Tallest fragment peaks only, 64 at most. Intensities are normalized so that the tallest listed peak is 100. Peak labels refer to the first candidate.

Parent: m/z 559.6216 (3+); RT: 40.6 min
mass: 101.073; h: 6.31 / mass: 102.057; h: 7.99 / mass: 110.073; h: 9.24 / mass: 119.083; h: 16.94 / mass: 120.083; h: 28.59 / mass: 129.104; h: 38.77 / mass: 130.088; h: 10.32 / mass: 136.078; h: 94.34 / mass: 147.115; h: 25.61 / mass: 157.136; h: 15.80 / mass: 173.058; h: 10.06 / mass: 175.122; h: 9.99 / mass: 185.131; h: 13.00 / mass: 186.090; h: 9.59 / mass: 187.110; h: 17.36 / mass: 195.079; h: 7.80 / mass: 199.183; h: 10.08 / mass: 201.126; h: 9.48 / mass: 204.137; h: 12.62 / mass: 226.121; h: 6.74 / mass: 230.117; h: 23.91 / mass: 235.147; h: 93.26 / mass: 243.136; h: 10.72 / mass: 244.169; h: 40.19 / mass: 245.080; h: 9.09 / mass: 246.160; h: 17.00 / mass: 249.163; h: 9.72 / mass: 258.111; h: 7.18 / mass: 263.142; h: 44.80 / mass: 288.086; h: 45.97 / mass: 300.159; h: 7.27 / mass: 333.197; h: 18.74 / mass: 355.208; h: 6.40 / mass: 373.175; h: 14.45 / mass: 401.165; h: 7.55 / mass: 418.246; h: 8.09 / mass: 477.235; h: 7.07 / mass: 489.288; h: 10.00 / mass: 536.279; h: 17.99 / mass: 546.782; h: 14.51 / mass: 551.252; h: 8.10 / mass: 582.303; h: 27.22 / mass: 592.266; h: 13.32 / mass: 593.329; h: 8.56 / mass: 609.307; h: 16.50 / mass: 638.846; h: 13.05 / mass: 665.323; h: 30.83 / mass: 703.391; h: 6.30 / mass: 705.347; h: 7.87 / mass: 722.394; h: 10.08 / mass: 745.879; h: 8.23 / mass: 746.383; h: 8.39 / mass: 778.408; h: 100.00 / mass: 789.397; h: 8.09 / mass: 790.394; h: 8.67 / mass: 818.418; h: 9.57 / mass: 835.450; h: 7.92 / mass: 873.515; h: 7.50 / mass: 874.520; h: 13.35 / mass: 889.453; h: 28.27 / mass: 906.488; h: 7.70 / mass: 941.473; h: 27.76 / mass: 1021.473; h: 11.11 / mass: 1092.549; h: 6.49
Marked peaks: 147.115 = y1 +K | 355.208 = y3 +AH | 593.329 = y5 +TH | 835.450 = y7 +EI | 906.488 = y8 +A | 1092.549 = y10 +GE | 546.782 = y10^2+ | 582.303 = y11^2+ +A | 638.846 = y12^2+ +I | 173.058 = b2 +N(+0.98)G | 288.086 = b3 +D | 401.165 = b4 +I | 129.104 = y1-18 | 130.088 = y1-17 | 818.418 = y7-17 | 889.453 = y8-17 | 373.175 = a4 | 102.057 = imm. E | 110.073 = imm. H
ID: N(+0.98)GDIIAGEAEITHAHK, probability 98%
Modified residues: deamidation on N1
Theoretical neutral mass: 1675.8166 Da
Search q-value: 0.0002
Precursor neutral mass: 1675.843 Da

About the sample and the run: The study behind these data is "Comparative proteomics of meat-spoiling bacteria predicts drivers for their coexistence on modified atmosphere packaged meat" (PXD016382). Conditions of this sample: material: bacterial cells; medium: meat simulation medium; time: exponential growth phase. The peptides result from digestion with trypsin. Spectra were recorded on Q Exactive HF-X using HCD fragmentation.